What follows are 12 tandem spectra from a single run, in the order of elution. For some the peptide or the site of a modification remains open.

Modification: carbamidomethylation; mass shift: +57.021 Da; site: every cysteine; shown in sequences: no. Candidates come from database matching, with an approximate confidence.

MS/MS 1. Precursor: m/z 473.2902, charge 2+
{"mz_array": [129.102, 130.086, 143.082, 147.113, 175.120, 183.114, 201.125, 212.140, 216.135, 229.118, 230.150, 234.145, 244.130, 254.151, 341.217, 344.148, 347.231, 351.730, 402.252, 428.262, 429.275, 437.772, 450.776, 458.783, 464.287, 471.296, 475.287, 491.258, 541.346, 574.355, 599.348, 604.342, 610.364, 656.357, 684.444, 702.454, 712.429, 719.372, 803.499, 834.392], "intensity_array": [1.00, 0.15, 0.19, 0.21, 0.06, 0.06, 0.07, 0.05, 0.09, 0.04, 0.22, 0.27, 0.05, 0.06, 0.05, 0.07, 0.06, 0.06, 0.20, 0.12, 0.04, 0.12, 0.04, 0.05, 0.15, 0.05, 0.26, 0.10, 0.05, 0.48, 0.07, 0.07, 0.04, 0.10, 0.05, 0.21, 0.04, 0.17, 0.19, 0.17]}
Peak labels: 147.11 y1 +K | 234.15 y2 +S | 347.23 y3 +L | 475.29 y5 +GA | 574.36 y6 +V | 702.45 y7 +K | 351.73 y7^2 | 803.50 y8 +T | 402.25 y8^2 | 437.77 y9^2 +A | 143.08 b2 +AA | 244.13 b3 +T | 471.30 b5 +KV | 599.35 b7 +GA | 712.43 b8 +L | 129.10 y1-H2O | 130.09 y1-NH3 | 684.44 y7-H2O | 216.14 a3 | 464.29 precursor-H2O^2 | 183.11 int(LS-H2O) | 201.13 int(LS) | 212.14 int(TK-H2O) | 230.15 int(TK) | 341.22 int(VGAL)
Assignment: AATKVGALSK
Match confidence: 0.99
Next best: none in contention
Modifications: none
Elemental formula: C41H76N12O13
Taxon: Escherichia coli
Measured neutral mass: 944.566 Da
Cleavage: one end was not made by the enzyme

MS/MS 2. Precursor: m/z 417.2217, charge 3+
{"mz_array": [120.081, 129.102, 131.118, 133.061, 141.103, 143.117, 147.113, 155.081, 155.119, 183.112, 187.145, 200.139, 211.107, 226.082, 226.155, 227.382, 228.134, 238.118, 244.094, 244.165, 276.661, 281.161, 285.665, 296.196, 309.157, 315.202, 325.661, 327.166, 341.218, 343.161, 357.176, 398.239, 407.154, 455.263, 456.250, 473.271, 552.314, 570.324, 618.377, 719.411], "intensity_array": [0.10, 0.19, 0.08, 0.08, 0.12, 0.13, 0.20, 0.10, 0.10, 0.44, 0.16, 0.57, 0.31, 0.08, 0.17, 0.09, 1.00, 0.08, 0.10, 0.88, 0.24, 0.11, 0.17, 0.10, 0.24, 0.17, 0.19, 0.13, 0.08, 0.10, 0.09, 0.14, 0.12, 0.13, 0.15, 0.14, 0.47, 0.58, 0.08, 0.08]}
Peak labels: none made
Assignment: unassigned
Measured neutral mass: 1248.643 Da

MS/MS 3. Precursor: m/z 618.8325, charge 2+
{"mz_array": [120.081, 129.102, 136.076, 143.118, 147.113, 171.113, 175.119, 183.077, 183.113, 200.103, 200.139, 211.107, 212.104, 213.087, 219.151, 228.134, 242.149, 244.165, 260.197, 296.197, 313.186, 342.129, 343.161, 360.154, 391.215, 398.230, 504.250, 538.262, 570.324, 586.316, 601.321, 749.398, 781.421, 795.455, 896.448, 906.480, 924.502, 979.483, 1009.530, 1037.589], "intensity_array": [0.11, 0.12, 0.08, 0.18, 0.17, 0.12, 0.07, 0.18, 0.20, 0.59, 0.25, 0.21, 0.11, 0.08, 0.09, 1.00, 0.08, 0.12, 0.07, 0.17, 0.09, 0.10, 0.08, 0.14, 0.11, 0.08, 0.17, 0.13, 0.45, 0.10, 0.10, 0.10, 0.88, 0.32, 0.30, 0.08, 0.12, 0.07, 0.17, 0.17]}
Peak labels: 147.11 y1 +K | 244.17 y2 +P | 570.32 y6 | 781.42 y8 +PN | 391.22 y8^2 | 896.45 y9 +D | 1009.53 y10 +I | 228.13 b2 +LN | 129.10 y1-H2O | 211.11 b2-NH3 | 200.14 a2 | 212.10 int(PN) | 213.09 int(DP) | 343.16 int(NID) | 538.26 int(PNPGTA)
Assignment: LNIDPNPGTAPK
Match confidence: 0.75
Next best: other (0.25)
Measured neutral mass: 1235.650 Da

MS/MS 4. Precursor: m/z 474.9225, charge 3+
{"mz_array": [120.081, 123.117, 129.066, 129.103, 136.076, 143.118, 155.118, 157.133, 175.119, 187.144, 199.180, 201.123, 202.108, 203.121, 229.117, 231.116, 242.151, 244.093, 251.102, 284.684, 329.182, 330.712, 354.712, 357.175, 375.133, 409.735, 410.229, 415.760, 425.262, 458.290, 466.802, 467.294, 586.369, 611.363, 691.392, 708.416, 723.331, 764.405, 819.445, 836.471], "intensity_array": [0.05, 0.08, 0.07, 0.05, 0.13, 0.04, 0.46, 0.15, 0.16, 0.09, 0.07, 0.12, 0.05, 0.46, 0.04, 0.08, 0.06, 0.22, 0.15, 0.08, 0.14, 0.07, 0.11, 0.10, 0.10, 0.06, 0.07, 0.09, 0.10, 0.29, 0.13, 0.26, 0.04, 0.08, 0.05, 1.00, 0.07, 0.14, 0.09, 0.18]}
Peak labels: 175.12 y1 +R | 425.26 y3 +LH | 611.36 y5 +SV | 708.42 y6 +P | 354.71 y6^2 | 836.47 y7 +Q | 231.12 b2 +VM | 691.39 y6-NH3 | 819.45 y7-NH3 | 409.74 y7-H2O^2 | 410.23 y7-NH3^2 | 203.12 a2 | 129.07 int(GA) | 201.12 int(DI-CO) | 229.12 int(DI) | 242.15 int(IQ) | 244.09 int(GAD) | 357.18 int(DIQ) | 375.13 int(MGAD)
Assignment: VMGADIQPSVLHR
Match confidence: 0.99
Next best: none in contention
Modifications: none
Elemental formula: C61H103N19O18S
Taxon: Escherichia coli
Measured neutral mass: 1421.746 Da
Cleavage: one end was not made by the enzyme

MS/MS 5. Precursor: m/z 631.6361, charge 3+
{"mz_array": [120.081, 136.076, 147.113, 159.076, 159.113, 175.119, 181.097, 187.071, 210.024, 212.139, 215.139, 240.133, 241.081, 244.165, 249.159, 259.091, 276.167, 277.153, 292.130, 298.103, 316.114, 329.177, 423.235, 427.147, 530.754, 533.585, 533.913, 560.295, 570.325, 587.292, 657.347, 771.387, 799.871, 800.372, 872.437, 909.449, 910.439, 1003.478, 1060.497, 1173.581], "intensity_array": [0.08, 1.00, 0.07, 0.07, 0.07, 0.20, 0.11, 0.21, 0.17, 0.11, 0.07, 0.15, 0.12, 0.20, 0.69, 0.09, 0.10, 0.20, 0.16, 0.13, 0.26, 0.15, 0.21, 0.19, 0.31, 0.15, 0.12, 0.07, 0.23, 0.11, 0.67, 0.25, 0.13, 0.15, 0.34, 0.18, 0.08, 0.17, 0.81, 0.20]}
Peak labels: 175.12 y1 +R | 276.17 y2 +T | 423.24 y3 +F | 560.30 y4 +H | 657.35 y5 +P | 329.18 y5^2 | 771.39 y6 +N | 872.44 y7 +T | 1003.48 y8 +M | 1060.50 y9 +G | 530.75 y9^2 | 1173.58 y10 +I | 587.29 y10^2 | 277.15 b2 +IY | 799.87 y14-H2O^2 | 800.37 b14-H2O^2 | 249.16 a2 | 159.08 int(GE-CO) | 187.07 int(GE) | 241.08 int(EE-H2O) | 259.09 int(EE) | 292.13 int(YQ) | 298.10 int(GEE-H2O) | 316.11 int(GEE) | 120.08 F immonium | 136.08 Y immonium
Assignment: IYQGEEIGMTNPHFTR
Match confidence: 0.99
Next best: none in contention
Modifications: none
Elemental formula: C83H125N23O26S
Taxon: Escherichia coli
Measured neutral mass: 1891.886 Da
Cleavage: one end was not made by the enzyme

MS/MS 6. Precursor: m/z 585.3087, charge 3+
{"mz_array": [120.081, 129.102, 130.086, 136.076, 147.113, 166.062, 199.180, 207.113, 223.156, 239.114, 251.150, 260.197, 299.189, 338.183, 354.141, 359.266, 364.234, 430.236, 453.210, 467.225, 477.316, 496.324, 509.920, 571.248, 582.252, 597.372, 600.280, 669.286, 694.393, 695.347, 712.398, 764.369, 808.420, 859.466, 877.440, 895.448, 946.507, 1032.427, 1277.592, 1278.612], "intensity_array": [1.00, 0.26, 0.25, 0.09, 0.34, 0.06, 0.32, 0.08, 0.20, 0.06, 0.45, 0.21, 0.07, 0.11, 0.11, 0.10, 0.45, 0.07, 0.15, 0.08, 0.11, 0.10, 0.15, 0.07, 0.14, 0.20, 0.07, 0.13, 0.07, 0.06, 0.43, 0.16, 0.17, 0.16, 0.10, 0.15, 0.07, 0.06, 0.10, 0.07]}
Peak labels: 147.11 y1 +K | 260.20 y2 +L | 359.27 y3 +V | 496.32 y4 +H | 597.37 y5 +T | 299.19 y5^2 | 712.40 y6 +D | 859.47 y7 +F | 430.24 y7^2 | 946.51 y8 +S | 1277.59 y11 +TDD | 764.37 y13^2 +HL | 509.92 y13^3 | 364.23 b3 +IIH | 477.32 b4 +L | 808.42 b7 +TDD | 895.45 b8 +S | 129.10 y1-H2O | 130.09 y1-NH3 | 694.39 y6-H2O | 877.44 b8-H2O | 199.18 a2 | 223.16 int(IH-CO) | 239.11 int(TH) | 251.15 int(IH) | 338.18 int(THV) | 354.14 int(DTH) | 453.21 int(DTHV) | 467.23 int(HLTD) | 120.08 F immonium
Assignment: IIHLTDDSFDTHVLK
Match confidence: 0.75
Next best: other (0.25)
Measured neutral mass: 1752.904 Da

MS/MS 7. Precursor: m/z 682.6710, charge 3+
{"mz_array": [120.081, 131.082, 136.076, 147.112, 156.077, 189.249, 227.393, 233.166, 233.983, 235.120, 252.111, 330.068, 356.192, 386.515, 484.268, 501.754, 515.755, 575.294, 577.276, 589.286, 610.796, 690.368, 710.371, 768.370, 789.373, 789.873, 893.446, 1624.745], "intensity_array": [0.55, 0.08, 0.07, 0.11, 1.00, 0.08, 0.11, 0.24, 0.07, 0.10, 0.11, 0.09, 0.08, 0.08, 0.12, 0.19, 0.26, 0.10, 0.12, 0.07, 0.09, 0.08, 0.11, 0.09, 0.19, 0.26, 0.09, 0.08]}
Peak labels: 156.08 y1 +H | 356.19 y3 +SI | 577.28 y10^2 | 893.45 b7 | 515.76 b8^2 +H | 589.29 b9^2 +F | 789.37 b13^2 | 233.17 a2 | 235.12 int(HP) | 252.11 int(NH) | 120.08 F immonium | 789.87 b13^2 isotope
Assignment: FLNHPHFHFVEGDISIH
Match confidence: 0.90
Next best: none in contention
Modifications: none
Elemental formula: C97H132N26O24
Taxon: Escherichia coli
Measured neutral mass: 2044.991 Da
Cleavage: one end was not made by the enzyme

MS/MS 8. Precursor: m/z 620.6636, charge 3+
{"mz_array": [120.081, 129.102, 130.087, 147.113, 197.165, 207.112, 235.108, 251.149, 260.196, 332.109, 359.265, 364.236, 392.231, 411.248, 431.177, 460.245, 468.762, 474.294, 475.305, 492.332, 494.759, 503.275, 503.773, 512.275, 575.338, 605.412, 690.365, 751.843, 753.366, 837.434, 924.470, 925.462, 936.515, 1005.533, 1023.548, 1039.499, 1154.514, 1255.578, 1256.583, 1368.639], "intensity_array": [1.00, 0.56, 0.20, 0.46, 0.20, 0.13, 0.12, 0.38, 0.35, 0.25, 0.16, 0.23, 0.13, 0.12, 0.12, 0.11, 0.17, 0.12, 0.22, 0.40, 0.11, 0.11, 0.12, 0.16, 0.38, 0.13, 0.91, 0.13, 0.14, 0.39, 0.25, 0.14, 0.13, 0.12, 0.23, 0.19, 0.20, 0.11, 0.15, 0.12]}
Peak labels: 147.11 y1 +K | 260.20 y2 +L | 359.27 y3 +V | 474.29 y4 +D | 575.34 y5 +T | 690.37 y6 +D | 837.43 y7 +F | 924.47 y8 +S | 1039.50 y9 +D | 1154.51 y10 +D | 1255.58 y11 +T | 1368.64 y12 +L | 753.37 y13^2 +H | 492.33 b4 | 605.41 b5 +L | 411.25 b7^2 +TD | 936.52 b8 +D | 468.76 b8^2 | 1023.55 b9 +S | 512.28 b9^2 | 129.10 y1-H2O | 130.09 y1-NH3 | 475.31 b4-NH3 | 460.25 b8-NH3^2 | 1005.53 b9-H2O | 503.28 b9-H2O^2 | 503.77 b9-NH3^2 | 207.11 int(SF-CO) | 235.11 int(SF) | 251.15 int(IH) | 332.11 int(TDD) | 364.24 int(IIH) | 431.18 int(DTDV) | 120.08 F immonium | 1256.58 y11 isotope
Assignment: KIIHLTDDSFDTDVLK
Match confidence: 0.99
Next best: none in contention
Modifications: none
Elemental formula: C83H134N20O28
Taxon: Escherichia coli
Measured neutral mass: 1858.969 Da
Cleavage: one end was not made by the enzyme

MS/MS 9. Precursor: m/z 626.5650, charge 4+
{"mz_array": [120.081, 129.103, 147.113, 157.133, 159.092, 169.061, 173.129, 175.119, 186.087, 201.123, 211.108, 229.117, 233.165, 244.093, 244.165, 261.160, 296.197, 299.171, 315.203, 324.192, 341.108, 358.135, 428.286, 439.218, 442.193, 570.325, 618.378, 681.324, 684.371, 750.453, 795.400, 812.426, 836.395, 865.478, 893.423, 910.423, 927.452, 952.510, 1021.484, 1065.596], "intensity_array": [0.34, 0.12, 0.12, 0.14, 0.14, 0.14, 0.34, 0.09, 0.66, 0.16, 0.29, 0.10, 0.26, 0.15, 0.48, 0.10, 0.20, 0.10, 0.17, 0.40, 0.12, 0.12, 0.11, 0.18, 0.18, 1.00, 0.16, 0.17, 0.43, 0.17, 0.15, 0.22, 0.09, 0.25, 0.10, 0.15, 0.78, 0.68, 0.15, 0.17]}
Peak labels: 147.11 y1 +K | 836.40 y13^2 | 1021.48 y16^2 +EQL | 681.32 y16^3 | 261.16 b2 +IF | 129.10 y1-H2O | 233.17 a2 | 120.08 F immonium | 159.09 W immonium
Assignment: IFTVEQLYHHLHEAWGQHEK as its M+1 isotope
Match confidence: 0.55
Next best: other (0.45)
Measured neutral mass: 2502.231 Da (M+1 peak)

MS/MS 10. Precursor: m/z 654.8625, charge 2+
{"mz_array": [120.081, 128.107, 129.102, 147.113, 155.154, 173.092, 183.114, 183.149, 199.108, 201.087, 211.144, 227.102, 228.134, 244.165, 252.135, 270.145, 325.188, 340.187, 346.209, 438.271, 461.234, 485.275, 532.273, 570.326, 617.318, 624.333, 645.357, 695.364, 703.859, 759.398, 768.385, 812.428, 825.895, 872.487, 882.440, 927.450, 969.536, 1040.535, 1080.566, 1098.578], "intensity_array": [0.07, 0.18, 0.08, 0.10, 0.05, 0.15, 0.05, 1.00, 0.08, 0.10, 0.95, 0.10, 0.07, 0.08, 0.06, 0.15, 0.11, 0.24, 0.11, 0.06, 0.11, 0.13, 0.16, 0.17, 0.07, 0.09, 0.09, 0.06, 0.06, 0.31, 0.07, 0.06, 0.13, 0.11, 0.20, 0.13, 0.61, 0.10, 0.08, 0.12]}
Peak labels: 147.11 y1 +K | 346.21 y3 +AQ | 461.23 y4 +D | 532.27 y5 +A | 645.36 y6 +L | 759.40 y7 +N | 872.49 y8 +I | 969.54 y9 +P | 485.28 y9^2 | 1098.58 y10 +E | 211.14 b2 +[+26.0157]-LA | 340.19 b3 +E | 129.10 y1-H2O | 1080.57 y10-H2O | 183.15 a2 | 173.09 int(AE-CO) | 199.11 int(EP-CO) | 201.09 int(AE) | 227.10 int(EP) | 228.13 int(IN) | 325.19 int(PIN) | 438.27 int(PINL) | 624.33 int(PINLAD)
Assignment: [+26.0157]-LAEPINLADAQK
Match confidence: 0.75
Next best: other (0.25)
Measured neutral mass: 1307.710 Da

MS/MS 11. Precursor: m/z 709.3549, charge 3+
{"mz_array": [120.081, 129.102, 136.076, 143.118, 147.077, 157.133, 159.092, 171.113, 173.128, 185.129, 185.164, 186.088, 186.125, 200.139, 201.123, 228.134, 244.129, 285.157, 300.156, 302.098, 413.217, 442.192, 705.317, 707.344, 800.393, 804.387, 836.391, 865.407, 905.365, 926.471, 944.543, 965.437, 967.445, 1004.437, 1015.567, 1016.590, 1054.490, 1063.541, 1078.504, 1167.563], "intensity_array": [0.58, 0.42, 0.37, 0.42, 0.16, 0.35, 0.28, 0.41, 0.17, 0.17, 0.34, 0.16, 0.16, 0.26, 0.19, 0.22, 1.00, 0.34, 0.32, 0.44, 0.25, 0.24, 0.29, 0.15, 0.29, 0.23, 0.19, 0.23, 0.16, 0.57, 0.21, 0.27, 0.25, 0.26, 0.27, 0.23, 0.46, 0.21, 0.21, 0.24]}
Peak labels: 147.08 y1 +Q | 244.13 y2 +P | 926.47 y8 | 800.39 y13^2 | 171.11 b2 +VA | 285.16 b3 +N | 143.12 a2 | 120.08 F immonium | 136.08 Y immonium
Assignment: VANLEFNQFHPTALYHPQ
Match confidence: 0.90
Next best: none in contention
Modifications: none
Elemental formula: C99H140N26O27
Taxon: Escherichia coli
Measured neutral mass: 2125.043 Da
Cleavage: one end was not made by the enzyme

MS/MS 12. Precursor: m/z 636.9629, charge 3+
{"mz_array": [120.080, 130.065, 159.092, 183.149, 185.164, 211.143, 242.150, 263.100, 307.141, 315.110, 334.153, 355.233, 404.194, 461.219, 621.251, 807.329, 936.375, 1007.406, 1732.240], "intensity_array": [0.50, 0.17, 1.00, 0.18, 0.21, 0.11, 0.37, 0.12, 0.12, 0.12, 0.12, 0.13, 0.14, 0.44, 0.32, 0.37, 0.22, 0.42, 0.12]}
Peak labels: 307.14 y2 +CK | 404.19 y3 +P | 461.22 y4 +G | 621.25 y5 +C | 807.33 y6 +W | 936.38 y7 +E | 1007.41 y8 +A | 242.15 b3 +GAI | 355.23 b4 +L | 315.11 int(CGP) | 334.15 int(FW) | 120.08 F immonium | 159.09 W immonium
Assignment: GAILVDFWAEWCGPCK
Match confidence: 0.99
Next best: none in contention
Modifications: only the fixed ones
Elemental formula: C88H125N21O23S2
Taxon: Escherichia coli
Measured neutral mass: 1907.867 Da
Cleavage: one end was not made by the enzyme

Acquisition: The study's record names Escherichia coli and Saccharomyces cerevisiae. Conditions of this sample: material: recombinant Trx-Pol32 RBM (aa 248-264) fusion protein expressed in E. coli; treatment: in vitro kinase reaction with TAP-tagged Cdc7. Proteolysis: trypsin. Fragmentation was carried out by HCD, with Orbitrap Exploris 480 as the instrument.